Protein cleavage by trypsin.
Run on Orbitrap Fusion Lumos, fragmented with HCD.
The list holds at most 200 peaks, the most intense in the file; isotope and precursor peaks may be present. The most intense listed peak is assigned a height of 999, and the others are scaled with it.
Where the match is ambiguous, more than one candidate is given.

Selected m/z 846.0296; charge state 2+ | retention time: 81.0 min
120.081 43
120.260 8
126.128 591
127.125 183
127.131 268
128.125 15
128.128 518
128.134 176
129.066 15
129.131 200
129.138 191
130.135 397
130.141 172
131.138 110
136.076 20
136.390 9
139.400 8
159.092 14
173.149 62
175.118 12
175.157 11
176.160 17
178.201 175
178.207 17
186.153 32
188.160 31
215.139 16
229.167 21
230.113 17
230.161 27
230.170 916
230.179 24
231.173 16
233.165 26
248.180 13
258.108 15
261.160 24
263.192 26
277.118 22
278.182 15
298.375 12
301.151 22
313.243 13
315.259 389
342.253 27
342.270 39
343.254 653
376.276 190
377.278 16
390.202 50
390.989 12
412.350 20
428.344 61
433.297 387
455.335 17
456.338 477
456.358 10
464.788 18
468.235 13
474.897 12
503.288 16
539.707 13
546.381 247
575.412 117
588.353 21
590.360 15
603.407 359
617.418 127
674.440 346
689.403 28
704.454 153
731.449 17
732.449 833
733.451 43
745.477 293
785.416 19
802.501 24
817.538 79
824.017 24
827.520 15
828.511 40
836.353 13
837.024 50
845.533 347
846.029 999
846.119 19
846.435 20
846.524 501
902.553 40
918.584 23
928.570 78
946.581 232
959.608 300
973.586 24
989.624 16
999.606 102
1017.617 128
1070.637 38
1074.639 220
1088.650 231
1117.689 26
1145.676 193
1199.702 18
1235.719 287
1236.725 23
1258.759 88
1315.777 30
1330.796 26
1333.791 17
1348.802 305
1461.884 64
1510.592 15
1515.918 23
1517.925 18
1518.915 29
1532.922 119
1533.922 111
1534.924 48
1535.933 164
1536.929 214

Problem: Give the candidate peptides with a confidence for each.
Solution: [TMT6plex]-ILFEITAGALGK[TMT6plex]
P(correct): 0.99

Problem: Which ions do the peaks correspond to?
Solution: 120.081 = imm F; 126.128 = tag reporter; 127.125 = tag reporter; 127.131 = tag reporter; 128.125 = tag reporter; 128.128 = tag reporter; 128.134 = tag reporter; 129.066 = internal AG; 129.131 = tag reporter; 129.138 = tag reporter; 130.135 = tag reporter; 130.141 = tag reporter; 131.138 = tag reporter; 215.139 = internal IT; 230.113 = internal TAG; 230.170 = whole tag; 231.173 = whole tag isotope; 233.165 = internal LF-CO; 261.160 = internal LF; 277.118 = internal FE; 301.151 = internal TAGA; 315.259 = a1+; 343.254 = b1+; 376.276 = y1+; 377.278 = y1+ isotope; 390.202 = internal LFE; 428.344 = a2+; 433.297 = y2+; 456.338 = b2+; 503.288 = internal LFEI; 546.381 = y3+; 575.412 = a3+; 603.407 = b3+; 617.418 = y4+; 674.440 = y5+; 704.454 = a4+; 732.449 = b4+; 733.451 = b4+ isotope; 745.477 = y6+; 827.520 = b5-H2O+; 828.511 = y7-H2O+; 837.024 = precursor-H2O++; 846.029 = precursor++; 846.524 = precursor++ isotope; 918.584 = a6+; 928.570 = b6-H2O+; 946.581 = b6+; 959.608 = y8+; 989.624 = a7+; 999.606 = b7-H2O+; 1017.617 = b7+; 1070.637 = y9-H2O+; 1074.639 = b8+; 1088.650 = y9+; 1117.689 = a9+; 1145.676 = b9+; 1235.719 = y10+; 1236.725 = y10+ isotope; 1258.759 = b10+; 1315.777 = b11+; 1330.796 = y11-H2O+; 1348.802 = y11+

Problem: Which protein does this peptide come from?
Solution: Charged multivesicular body protein 3 (Chmp3, Q9CQ10), residues 168 to 179.

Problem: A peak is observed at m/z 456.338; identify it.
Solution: The peak at m/z 456.338 belongs to b2+, i.e. the first 2 residues (IL), charge 1+.

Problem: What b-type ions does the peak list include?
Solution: b1, b2, b3, b4, b6, b7, b8, b9, b10 and b11.

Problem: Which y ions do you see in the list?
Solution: y1, y2, y3, y4, y5, y6, y8, y9, y10 and y11.